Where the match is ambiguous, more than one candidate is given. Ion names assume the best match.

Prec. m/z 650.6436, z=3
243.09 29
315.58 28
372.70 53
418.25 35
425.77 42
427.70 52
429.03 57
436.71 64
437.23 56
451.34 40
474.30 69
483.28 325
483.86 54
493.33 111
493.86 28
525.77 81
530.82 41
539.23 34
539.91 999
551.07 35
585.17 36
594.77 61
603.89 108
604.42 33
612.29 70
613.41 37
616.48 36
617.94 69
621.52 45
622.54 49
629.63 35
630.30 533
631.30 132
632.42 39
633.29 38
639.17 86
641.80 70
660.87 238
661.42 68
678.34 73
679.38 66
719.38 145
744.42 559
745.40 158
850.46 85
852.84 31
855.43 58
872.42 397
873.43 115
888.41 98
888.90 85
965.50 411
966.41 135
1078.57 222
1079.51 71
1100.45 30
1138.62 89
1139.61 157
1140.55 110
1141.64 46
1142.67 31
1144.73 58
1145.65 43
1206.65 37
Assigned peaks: b7^2 at 539.91, y7 at 744.42, y6 at 630.30, b6 at 965.50, y8 at 872.42, b6^2 at 483.28, b9^2 at 660.87, b7 at 1078.57, y7 M+1 at 745.40, b4 at 719.38, b6 M+1 at 966.41, y6 M+1 at 631.30, y8 M+1 at 873.43, b2 at 493.33, b8^2 at 603.89, b14^2 at 888.41, b5 at 850.46, b7 M+1 at 1079.51, y6-H2O at 612.29, y8^2 at 436.71, y8-NH3 at 855.43, y7^2 at 372.70, b7-H2O^2 at 530.82, b8 at 1206.65, y6-H2O M+1 at 613.41, y11^2 at 616.48, y4 at 418.25, y10 at 1100.45
Best hit: (+304.21)-TSPEMDIQNPDDGAR (prob. 99%)
PTMs: a TMTpro tag on the N-terminus
Formula: C73[13C]7H129N21[15N]2O31S
Precursor error: -1.6 ppm
Share of listed intensity explained: 72%
Bonds covered: 9 of 14
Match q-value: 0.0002
Source protein: Proliferation marker protein Ki-67 (MKI67, P46013)
Protein's organism: Homo sapiens
Observed mass: 1948.909 Da
Order taken from the database: T1-S2, P3-E4, P10-D11, D12-A14

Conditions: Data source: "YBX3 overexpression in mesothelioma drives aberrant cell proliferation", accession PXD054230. This sample is of Homo sapiens origin. Digestion protease: trypsin. Recorded with CID fragmentation (instrument: Orbitrap Fusion Lumos). Low-resolution MS/MS; allow 0.5 m/z on fragment masses.